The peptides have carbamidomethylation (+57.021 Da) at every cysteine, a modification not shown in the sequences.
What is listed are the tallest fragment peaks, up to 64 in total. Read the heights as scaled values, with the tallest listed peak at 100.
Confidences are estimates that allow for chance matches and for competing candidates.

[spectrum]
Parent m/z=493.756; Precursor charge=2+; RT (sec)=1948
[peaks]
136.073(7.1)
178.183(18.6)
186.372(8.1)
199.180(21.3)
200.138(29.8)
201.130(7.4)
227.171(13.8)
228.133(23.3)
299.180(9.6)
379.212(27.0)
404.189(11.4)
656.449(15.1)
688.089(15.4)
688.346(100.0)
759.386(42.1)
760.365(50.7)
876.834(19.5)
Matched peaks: 688.346 = y5, 759.386 = y6 +A, 228.133 = b2 +NL, 200.138 = a2
ID: NLAPTWER
Certainty: 90%
Lower-ranked matches: none close
Formula: C44H67N13O13
Calculated monoisotopic mass: 985.4981 Da
Matched intensity: 46%
Bonds covered: 2 of 7
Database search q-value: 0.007
Protein's organism: Drosophila melanogaster
Measured neutral mass: 985.497 Da
Residues the ladder does not order: N1-L2, P4-R8

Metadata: Sample source (organism): Drosophila melanogaster. Sample conditions: strain: S2 cells; material: nuclear extract; extract: immunoprecipitation eluate. Peptides were generated by digestion with trypsin. For these measurements the instrument was Orbitrap Fusion Lumos.